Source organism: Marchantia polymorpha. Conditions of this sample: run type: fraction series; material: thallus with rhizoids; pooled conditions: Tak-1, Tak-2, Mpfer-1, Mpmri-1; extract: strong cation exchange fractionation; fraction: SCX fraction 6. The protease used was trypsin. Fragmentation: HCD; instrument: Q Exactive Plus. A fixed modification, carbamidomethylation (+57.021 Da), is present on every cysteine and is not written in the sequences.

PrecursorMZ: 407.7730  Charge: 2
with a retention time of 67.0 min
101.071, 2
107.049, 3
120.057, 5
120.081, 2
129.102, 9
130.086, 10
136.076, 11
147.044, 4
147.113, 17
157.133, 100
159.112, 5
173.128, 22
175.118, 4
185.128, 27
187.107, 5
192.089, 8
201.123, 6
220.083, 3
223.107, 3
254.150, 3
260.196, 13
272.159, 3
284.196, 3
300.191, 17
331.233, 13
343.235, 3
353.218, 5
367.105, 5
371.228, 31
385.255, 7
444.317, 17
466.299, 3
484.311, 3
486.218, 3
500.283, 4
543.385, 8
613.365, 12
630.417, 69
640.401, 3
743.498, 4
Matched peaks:
y1-H2O 129.102
y1-NH3 130.086
y1 147.113
a2 157.133
int. SV-CO 159.112
int. LS-CO 173.128
b2 185.128
int. SV 187.107
int. LS 201.123
b3-H2O 254.150
y2 260.196
b3 272.159
int. VLA 284.196
int. LSV 300.191
y3 331.233
a4 343.235
b4-H2O 353.218
b4 371.228
y4 444.317
b5-H2O 466.299
b5 484.311
y5 543.385
y6 630.417
y7 743.498
First choice: ALSVLAIK
Certainty: 99%
PTMs: none; Calculated mass: 813.5324 Da; Matched intensity: 83%; Bonds covered: 7 of 7; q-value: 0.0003; Species: Marchantia polymorpha